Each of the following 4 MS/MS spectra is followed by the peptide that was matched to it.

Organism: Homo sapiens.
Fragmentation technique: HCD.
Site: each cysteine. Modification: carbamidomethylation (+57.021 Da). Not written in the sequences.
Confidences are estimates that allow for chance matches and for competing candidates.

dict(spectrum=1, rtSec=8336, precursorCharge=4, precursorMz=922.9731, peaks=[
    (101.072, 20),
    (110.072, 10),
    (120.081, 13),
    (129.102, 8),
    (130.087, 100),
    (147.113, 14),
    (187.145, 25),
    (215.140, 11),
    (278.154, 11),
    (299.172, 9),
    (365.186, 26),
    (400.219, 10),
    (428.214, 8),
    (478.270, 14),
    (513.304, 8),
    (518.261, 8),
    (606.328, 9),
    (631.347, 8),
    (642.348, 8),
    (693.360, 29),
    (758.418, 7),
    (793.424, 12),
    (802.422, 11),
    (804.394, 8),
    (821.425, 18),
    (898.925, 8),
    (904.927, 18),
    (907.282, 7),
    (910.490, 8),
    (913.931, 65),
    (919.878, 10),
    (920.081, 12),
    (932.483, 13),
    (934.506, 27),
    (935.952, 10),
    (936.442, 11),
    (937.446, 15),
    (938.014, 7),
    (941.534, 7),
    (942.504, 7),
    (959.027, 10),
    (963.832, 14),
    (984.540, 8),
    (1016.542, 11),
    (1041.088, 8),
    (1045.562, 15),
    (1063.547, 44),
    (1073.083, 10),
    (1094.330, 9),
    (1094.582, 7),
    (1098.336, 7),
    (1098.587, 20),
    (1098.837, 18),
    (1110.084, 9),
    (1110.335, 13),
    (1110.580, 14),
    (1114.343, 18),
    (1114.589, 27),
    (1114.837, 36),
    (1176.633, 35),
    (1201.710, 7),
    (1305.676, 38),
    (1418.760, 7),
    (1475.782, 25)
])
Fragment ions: y1 = 147.113, y2 = 278.154, y3 = 365.186, y4 = 478.270, y5 = 606.328, y6 = 693.360, y7 = 821.425, y8 = 934.506, y9 = 1063.547, y10 = 1176.633, y11 = 1305.676, y12 = 1418.760, y13 = 1475.782, y14^2+ = 802.422, y1-H2O = 129.102, y1-NH3 = 130.087, y7-NH3 = 804.394, y14-H2O^2+ = 793.424, internal TL-CO = 187.145, internal TL = 215.140, internal LQG = 299.172, internal TLQG = 400.219, internal QGLE = 428.214, immonium Q = 101.072
What it could be:
  [Acetyl]-EQLQMSRSEVTDLRRTLQGLEIELQSQLSMK (90%)
Mods: acetylation on the N-terminus | Precursor mass error: -7.9 ppm | Protein match: Keratin, type I cytoskeletal 19 (KRT19, P08727) | Protein's organism: Homo sapiens | Order not shown by the fragments: E1-L17

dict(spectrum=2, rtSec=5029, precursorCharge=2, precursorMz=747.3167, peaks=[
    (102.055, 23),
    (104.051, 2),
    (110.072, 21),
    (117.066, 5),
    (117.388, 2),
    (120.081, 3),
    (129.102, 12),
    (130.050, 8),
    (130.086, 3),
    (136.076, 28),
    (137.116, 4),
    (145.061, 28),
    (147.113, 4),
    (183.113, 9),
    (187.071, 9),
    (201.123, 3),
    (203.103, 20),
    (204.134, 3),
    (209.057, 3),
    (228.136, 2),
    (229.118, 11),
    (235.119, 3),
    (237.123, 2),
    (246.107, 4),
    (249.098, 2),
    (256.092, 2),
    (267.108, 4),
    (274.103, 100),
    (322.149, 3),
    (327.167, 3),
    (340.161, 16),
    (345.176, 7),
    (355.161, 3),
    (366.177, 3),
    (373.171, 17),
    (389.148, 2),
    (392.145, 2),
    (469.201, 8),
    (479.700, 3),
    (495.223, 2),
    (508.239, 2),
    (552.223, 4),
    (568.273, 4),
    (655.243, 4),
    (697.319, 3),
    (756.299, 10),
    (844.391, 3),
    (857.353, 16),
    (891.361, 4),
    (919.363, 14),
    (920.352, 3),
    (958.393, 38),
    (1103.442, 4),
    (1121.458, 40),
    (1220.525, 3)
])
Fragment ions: y2 = 203.103, y3 = 340.161, y4 = 469.201, y5 = 568.273, y6 = 697.319, y7 = 857.353, y8 = 958.393, y8^2+ = 479.700, y9 = 1121.458, y10 = 1220.525, b2 = 145.061, b3 = 274.103, b4 = 373.171, y3-H2O = 322.149, y9-H2O = 1103.442, y9-H2O^2+ = 552.223, b3-H2O = 256.092, b4-H2O = 355.161, a2 = 117.066, a3 = 246.107, a4 = 345.176, internal GE = 187.071, internal EV-CO = 201.123, internal EV = 229.118, internal HP = 235.119, internal EH-H2O = 249.098, internal EH = 267.108, internal VEH = 366.177, internal CQ[Deamidated]V = 389.148, internal Q[Deamidated]VEH = 495.223, immonium E = 102.055, immonium H = 110.072, immonium Y = 136.076
What it could be:
  SGEVYTCQ[Deamidated]VEHPS (99%)
Mods: deamidation on Q8 | Precursor mass error: +3.2 ppm | Order not shown by the fragments: S1-G2, P12-S13

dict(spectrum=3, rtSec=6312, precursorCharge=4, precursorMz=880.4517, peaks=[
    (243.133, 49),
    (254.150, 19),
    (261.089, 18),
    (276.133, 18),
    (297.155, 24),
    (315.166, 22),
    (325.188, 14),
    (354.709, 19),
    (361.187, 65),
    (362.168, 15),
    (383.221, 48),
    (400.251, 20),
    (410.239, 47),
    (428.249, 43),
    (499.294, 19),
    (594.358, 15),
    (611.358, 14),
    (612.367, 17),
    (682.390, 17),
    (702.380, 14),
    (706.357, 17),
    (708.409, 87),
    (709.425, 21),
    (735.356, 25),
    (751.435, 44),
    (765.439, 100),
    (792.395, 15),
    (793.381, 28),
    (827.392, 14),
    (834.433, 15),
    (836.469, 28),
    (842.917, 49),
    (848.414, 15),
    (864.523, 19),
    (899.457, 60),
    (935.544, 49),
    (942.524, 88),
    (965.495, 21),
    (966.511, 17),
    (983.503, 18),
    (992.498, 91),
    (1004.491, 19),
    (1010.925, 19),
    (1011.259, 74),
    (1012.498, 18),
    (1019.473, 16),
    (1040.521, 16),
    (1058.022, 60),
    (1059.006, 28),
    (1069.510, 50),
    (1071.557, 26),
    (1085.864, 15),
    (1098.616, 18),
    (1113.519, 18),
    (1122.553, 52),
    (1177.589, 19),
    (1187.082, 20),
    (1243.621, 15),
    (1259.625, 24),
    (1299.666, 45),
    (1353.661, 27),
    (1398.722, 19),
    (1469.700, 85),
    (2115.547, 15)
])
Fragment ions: y5 = 611.358, y6 = 708.409, y6^2+ = 354.709, y7 = 765.439, y7^2+ = 383.221, y8 = 836.469, y11 = 1243.621, y13 = 1469.700, y13^2+ = 735.356, y15^2+ = 842.917, y16^2+ = 899.457, y17^2+ = 992.498, y18^2+ = 1058.022, y21^2+ = 1259.625, y23^2+ = 1353.661, b4 = 315.166, b5 = 428.249, b7 = 612.367, y17-H2O^2+ = 983.503, y19-NH3^2+ = 1113.519, b4-H2O = 297.155, b5-H2O = 410.239, b7-H2O = 594.358, internal FQ = 276.133
What it could be:
  IGGSILASLSTFQQMWISKPEYDEAGPSIVHR selected as M+1 (90%)
Mods: none | Protein match: Actin, gamma-enteric smooth muscle (ACTG2, P63267) | Protein's organism: Homo sapiens | Order not shown by the fragments: I1-S4, L6-A7, S8-L9, S10-T11, F12-Q14, S18-K19, P20-E21, Y22-E24, S28-R32

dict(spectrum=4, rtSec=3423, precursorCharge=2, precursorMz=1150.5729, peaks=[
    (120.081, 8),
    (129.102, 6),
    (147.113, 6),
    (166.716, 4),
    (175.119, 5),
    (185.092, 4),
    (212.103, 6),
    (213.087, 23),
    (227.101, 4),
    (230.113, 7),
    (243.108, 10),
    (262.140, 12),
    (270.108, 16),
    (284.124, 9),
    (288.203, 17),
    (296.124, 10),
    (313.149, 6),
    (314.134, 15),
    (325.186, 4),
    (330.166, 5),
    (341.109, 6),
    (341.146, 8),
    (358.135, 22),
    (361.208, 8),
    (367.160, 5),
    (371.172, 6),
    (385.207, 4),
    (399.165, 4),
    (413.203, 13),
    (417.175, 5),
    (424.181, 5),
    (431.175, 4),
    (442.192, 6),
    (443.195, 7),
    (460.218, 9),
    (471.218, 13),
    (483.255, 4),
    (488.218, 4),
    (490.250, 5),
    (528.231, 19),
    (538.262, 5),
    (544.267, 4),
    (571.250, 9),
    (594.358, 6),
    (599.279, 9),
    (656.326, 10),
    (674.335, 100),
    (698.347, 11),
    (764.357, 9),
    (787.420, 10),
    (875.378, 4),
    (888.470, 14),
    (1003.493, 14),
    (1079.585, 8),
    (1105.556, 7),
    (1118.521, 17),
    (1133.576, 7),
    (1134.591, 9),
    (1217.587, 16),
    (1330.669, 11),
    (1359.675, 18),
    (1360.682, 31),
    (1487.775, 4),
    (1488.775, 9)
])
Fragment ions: y1 = 147.113, y2 = 262.140, y3 = 361.208, y4 = 490.250, y6 = 674.335, y7 = 787.420, y8 = 888.470, y9 = 1003.493, y10 = 1118.521, y11 = 1217.587, y12 = 1330.669, b4 = 417.175, b5 = 488.218, y1-H2O = 129.102, y6-H2O = 656.326, b4-H2O = 399.165, b6-H2O = 571.250, a5 = 460.218, internal ATG-H2O = 212.103, internal ATG = 230.113, internal GPD = 270.108, internal PDA = 284.124, internal PSE-H2O = 296.124, internal PSE = 314.134, internal PNI = 325.186, internal DTL = 330.166, internal GPDA = 341.146, internal PSEV = 413.203, internal VDDT = 431.175, internal PDATG = 442.192, internal PSEVD = 528.231, immonium F = 120.081
What it could be:
  FGPDATGPNILVDDTLPSEVDK (99%)
Mods: none | Precursor mass error: +4.0 ppm | Protein match: 116 kDa U5 small nuclear ribonucleoprotein component (EFTUD2, Q15029) | Protein's organism: Homo sapiens | Order not shown by the fragments: F1-D4, T6-I10, P17-S18